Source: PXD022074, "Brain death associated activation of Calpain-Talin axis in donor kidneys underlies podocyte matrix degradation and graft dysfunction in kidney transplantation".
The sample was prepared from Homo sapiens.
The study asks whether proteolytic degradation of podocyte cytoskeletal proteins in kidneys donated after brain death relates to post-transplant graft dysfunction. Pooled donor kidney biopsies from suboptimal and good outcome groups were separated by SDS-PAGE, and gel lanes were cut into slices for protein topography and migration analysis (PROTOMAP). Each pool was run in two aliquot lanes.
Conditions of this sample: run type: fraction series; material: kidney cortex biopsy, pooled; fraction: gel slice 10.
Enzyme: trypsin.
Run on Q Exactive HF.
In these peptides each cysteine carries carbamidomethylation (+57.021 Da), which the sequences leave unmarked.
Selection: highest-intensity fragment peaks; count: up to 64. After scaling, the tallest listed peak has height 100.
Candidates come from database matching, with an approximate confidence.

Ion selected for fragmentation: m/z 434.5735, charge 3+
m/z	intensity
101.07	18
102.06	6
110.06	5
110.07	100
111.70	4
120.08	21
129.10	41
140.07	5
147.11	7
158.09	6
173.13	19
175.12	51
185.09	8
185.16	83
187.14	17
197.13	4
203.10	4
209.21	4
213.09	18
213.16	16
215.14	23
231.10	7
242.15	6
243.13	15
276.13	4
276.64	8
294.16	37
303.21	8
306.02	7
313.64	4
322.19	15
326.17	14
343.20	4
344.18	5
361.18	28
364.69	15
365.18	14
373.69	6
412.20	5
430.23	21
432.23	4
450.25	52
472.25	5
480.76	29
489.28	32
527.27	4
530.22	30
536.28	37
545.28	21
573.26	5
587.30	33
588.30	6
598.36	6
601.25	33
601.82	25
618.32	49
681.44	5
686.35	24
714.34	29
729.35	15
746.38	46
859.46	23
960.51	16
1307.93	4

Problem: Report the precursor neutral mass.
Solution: Using (m/z − 1.00728) × 3, the mass is 1300.699 Da.

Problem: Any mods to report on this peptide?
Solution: No reportable modification.

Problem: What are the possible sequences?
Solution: VLETLQEKGER (very high, 99%)

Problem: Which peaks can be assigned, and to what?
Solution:
- 101.07: imm(Q)
- 102.06: imm(E)
- 158.09: y1-NH3
- 175.12: y1
- 185.16: a2
- 187.14: TL-CO internal
- 197.13: TL-H2O internal
- 203.10: ET-CO internal
- 213.09: ET-H2O internal
- 213.16: b2
- 215.14: TL internal
- 231.10: ET internal
- 242.15: LQ internal
- 243.13: LE internal
- 326.17: LET-H2O internal
- 343.20: TLQ internal
- 344.18: LET internal
- 361.18: y3
- 364.69: y6-H2O++
- 365.18: y6-NH3++
- 373.69: y6++
- 430.23: y7++
- 472.25: y4-NH3
- 480.76: y8++
- 489.28: y4
- 536.28: y9-H2O++
- 545.28: y9++
- 601.82: y10++
- 618.32: y5
- 729.35: y6-NH3
- 746.38: y6
- 859.46: y7
- 960.51: y8

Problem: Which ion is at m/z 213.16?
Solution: At m/z 213.16: b2, corresponding to the first 2 residues (VL), charge 1+.

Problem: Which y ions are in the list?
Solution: y1, y3, y4, y5, y6, y7, y8, y9 and y10.

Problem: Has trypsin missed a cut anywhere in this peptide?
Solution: No cut occurred after K8, so the count is 1.

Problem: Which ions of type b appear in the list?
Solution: b2.